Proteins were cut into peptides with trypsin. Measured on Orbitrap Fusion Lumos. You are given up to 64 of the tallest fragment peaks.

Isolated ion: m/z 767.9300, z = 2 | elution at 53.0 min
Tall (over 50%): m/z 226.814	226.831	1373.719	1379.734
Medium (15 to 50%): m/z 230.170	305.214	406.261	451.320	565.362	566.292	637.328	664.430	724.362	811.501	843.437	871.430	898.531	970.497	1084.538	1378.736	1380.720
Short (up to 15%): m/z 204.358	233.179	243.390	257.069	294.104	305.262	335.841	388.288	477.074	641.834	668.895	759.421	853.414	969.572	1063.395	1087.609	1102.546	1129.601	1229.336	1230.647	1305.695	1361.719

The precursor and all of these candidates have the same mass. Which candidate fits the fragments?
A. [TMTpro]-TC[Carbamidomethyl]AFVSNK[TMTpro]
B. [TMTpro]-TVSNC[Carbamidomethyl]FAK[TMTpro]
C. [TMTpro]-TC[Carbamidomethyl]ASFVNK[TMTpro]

C - [TMTpro]-TC[Carbamidomethyl]ASFVNK[TMTpro]. Matching the b and y ions to the spectrum gives 10 for A, 4 for B and 14 for C.

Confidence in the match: 0.99
Fragment matches: {"565.362": "y2", "970.497": "b6", "406.261": "b1", "451.320": "y1", "871.430": "b5", "724.362": "b4", "1084.538": "b7", "898.531": "y5", "664.430": "y3", "305.214": "tag ion", "566.292": "b2", "811.501": "y4", "637.328": "b3", "843.437": "a5", "759.421": "p-NH3²⁺", "1129.601": "y7", "853.414": "b5-H2O", "969.572": "y6"}